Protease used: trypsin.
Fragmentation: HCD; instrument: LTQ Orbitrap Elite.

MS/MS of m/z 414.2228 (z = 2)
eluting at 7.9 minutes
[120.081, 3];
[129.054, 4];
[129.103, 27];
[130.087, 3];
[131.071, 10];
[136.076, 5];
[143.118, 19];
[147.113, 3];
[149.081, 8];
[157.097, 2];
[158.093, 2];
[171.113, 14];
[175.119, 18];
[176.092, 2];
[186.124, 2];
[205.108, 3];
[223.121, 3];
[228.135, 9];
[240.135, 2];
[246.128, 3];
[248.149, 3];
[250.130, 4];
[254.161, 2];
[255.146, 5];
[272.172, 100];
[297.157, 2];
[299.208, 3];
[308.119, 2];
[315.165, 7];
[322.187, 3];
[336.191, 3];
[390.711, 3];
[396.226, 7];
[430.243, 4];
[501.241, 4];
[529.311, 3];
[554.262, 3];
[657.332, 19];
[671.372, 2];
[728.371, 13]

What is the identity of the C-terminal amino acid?
Arginine, i.e. R.

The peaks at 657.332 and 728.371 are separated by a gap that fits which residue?
Difference 71.039, in line with alanine (A) (residue mass 71.037).

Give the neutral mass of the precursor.
From (m/z − 1.00728) × 2 we get 826.431 Da.

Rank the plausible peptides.
VAGVNDPR (near certain, 99%)

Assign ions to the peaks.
{"272.172": "y2+", "129.103": "internal GV-CO", "143.118": "a2+", "657.332": "y6+", "175.119": "y1+", "171.113": "b2+", "728.371": "y7+", "228.135": "b3+", "255.146": "y2-NH3+", "501.241": "y4+", "158.093": "y1-NH3+", "157.097": "internal GV", "254.161": "y2-H2O+"}

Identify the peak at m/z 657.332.
The m/z 657.332 peak is y6+, meaning the last 6 residues (GVNDPR), charge 1+.